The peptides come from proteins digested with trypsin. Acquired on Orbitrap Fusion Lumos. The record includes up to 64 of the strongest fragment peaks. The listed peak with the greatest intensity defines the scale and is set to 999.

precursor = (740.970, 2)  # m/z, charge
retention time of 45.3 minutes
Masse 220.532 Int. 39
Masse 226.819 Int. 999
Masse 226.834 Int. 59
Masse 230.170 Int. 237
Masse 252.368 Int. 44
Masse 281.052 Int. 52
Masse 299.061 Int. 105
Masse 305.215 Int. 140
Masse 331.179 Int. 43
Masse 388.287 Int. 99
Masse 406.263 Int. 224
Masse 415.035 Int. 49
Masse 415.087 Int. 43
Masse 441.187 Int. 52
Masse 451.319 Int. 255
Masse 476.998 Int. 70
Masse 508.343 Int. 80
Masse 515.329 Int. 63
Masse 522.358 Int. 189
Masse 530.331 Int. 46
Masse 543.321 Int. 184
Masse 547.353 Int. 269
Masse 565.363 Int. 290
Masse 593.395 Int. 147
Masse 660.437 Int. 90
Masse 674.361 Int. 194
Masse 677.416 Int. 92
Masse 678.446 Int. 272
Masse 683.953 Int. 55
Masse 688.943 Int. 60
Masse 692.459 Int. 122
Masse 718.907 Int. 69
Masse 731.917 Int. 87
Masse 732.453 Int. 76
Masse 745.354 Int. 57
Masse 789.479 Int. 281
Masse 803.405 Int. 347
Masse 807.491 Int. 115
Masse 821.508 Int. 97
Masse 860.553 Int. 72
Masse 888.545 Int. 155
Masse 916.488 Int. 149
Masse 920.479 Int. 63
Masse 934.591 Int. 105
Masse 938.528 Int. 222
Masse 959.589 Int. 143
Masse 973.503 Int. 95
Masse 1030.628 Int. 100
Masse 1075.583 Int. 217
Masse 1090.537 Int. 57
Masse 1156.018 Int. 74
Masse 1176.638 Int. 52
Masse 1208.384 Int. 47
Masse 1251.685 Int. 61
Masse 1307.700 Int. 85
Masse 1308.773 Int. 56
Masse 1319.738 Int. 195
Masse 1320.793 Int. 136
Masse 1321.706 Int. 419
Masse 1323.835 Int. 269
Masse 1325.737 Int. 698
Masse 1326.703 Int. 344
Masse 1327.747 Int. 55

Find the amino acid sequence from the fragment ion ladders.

The precursor m/z of 740.970 at charge 2+ translates to a neutral mass of 1479.925 Da.

Starting from water plus a proton (19.018), the y series reads from the C-terminus:
y1 451.319: +432.301 = K(+304.21)
y2 522.358: +71.039 = A
y3 593.395: +71.037 = A
y4 692.459: +99.064 = V
y5 821.508: +129.049 = E
y6 934.591: +113.083 = L/I
Final y -> MH+: 546.34 = a gap that may be K(+304.21) + N (this step gives no order)

b ions, from the N-terminus, starting at a proton (1.007):
b2 547.353: +546.346 = a gap that may be K(+304.21) + N (this step gives no order)
b3 660.437: +113.084 = L/I
b4 789.479: +129.042 = E
b5 888.545: +99.066 = V
b6 959.589: +71.044 = A
b7 1030.628: +71.039 = A
Step from the last b ion to MH+ less water: 432.29 = K(+304.21)

Sequence with mass gaps: {546.346}LEVAAK[TMTpro]. L stands for leucine or isoleucine, which have the same mass.

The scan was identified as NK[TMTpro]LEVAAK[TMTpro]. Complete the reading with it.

546.346: NK[TMTpro], 546.345 by calculation
Peptide mass: 1479.927 Da (calculated).

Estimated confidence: 0.99
Matched peaks:
451.32	y(1)
522.36	y(2)
593.40	y(3)
692.46	y(4)
821.51	y(5)
934.59	y(6)
683.95	y(7)^2
547.35	b(2)
660.44	b(3)
789.48	b(4)
888.55	b(5)
959.59	b(6)
1030.63	b(7)
530.33	b(2)-NH3
860.55	a(5)
732.45	precursor-NH3^2
305.22	tag ion